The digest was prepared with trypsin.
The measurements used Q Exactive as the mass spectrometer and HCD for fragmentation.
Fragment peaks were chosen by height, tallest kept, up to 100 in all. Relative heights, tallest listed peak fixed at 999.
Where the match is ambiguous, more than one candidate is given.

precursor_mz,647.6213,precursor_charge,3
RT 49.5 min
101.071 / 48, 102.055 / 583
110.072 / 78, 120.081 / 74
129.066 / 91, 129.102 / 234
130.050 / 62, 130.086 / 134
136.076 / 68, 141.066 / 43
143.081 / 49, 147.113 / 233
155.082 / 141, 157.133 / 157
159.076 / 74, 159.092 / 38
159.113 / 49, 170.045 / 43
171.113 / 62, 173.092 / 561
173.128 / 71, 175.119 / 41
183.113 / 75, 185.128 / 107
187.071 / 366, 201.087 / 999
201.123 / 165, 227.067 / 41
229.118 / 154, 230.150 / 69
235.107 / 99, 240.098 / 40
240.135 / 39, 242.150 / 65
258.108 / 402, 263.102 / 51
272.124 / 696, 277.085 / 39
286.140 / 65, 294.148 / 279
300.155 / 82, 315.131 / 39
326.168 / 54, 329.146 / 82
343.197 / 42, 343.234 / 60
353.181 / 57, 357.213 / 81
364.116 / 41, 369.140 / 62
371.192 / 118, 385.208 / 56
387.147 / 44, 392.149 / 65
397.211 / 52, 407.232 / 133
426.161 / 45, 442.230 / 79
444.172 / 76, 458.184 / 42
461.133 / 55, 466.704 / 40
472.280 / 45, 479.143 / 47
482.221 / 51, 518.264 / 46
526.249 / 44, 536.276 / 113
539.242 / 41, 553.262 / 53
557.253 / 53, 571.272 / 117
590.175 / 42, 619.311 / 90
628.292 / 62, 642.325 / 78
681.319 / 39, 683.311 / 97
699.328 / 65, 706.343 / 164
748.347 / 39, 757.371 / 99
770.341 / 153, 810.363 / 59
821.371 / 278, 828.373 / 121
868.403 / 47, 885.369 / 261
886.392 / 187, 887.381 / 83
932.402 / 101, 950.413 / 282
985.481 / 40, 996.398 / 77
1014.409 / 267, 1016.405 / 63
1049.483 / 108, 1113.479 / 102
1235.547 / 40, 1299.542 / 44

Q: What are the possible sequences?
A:
1. AEALGEAGEVEDSM[Oxidation]ELM[Oxidation]K, probability 0.99

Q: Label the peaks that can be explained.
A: 201.09: b2, 272.12: b3, 102.06: E immonium, 173.09: a2, 258.11: internal GEA, 187.07: internal GE, 950.41: y8-CH4SO, 294.15: y2, 821.37: y7-CH4SO, 1014.41: y8, 885.37: y7, 129.10: y1-H2O, 147.11: y1, 201.12: internal EV-CO, 706.34: y6-CH4SO, 157.13: internal AL-CO, 229.12: internal EV, 770.34: y6, 130.09: y1-NH3, 407.23: y3, 828.37: b9, 371.19: internal EALG, 571.27: b6, 536.28: y4, 1049.48: y9-CH4SO, 185.13: internal AL, 1113.48: y9, 683.31: y5, 129.07: internal AG, 619.31: y5-CH4SO, 300.16: internal LGE, 357.21: a4, 442.23: b5, 996.40: y8-H2O, 159.08: internal GE-CO, 230.15: y2-CH4SO, 699.33: b8, 242.15: internal ALG, 286.14: internal GEV, 171.11: internal LG, 343.23: y3-CH4SO, 810.36: b9-H2O, 385.21: b4, 553.26: b6-H2O, 101.07: internal AG-CO, 479.14: internal EDSM[Oxidation], 518.26: y4-H2O, 472.28: y4-CH4SO, 1299.54: y11, 364.12: internal SM[Oxidation]E, 240.10: internal GEA-H2O, 1235.55: y11-CH4SO, 277.09: internal M[Oxidation]E, 681.32: b8-H2O, 315.13: internal GEAG

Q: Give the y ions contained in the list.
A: y1, y2, y3, y4, y5, y6, y7, y8, y9 and y11.